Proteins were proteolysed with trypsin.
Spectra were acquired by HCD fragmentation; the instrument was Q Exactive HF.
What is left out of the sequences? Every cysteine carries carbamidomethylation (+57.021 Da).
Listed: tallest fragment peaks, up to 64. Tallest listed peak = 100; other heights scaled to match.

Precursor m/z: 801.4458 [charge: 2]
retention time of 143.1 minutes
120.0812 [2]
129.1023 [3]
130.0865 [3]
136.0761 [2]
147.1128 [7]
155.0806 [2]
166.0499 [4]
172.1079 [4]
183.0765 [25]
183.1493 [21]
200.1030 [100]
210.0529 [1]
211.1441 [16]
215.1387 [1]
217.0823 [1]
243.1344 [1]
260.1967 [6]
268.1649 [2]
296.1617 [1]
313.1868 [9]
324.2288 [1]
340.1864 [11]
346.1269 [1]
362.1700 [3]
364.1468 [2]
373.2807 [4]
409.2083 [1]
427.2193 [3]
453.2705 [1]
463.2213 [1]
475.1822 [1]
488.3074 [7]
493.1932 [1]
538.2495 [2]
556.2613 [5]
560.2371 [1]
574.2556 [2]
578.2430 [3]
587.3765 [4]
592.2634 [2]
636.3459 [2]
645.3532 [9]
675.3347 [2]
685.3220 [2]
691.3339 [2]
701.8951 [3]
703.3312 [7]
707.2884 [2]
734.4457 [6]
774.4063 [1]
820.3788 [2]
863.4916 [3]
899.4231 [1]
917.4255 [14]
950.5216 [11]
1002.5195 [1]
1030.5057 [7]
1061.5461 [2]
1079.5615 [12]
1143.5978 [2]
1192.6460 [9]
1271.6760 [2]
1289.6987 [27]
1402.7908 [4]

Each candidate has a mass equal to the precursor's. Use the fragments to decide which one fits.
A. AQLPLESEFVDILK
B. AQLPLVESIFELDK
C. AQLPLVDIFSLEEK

Answer: A
Ion types: b and y; matched: 16 for A, 9 for B and 9 for C.

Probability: 99%
Assignments: 200.1030: b2, 1289.6987: y11, 183.0765: b2-NH3, 183.1493: int. LP-CO, 211.1441: int. LP, 1079.5615: y9, 950.5216: y8, 340.1864: int. PLE, 313.1868: b3, 645.3532: y11++, 1192.6460: y10, 488.3074: y4, 703.3312: int. PLESEF, 147.1128: y1, 260.1967: y2, 734.4457: y6, 556.2613: int. PLESE, 373.2807: y3, 172.1079: a2, 587.3765: y5, 1402.7908: y12, 863.4916: y7, 129.1023: y1-H2O, 130.0865: y1-NH3, 701.8951: y12++, 362.1700: int. FVD, 427.2193: int. PLES, 120.0812: immonium F, 1061.5461: y9-H2O, 636.3459: y11-H2O++, 215.1387: int. LE-CO, 296.1617: b3-NH3, 453.2705: int. LPLE, 346.1269: int. ESE, 463.2213: int. SEFV, 217.0823: int. ES, 324.2288: int. LPL, 493.1932: int. ESEF, 243.1344: int. LE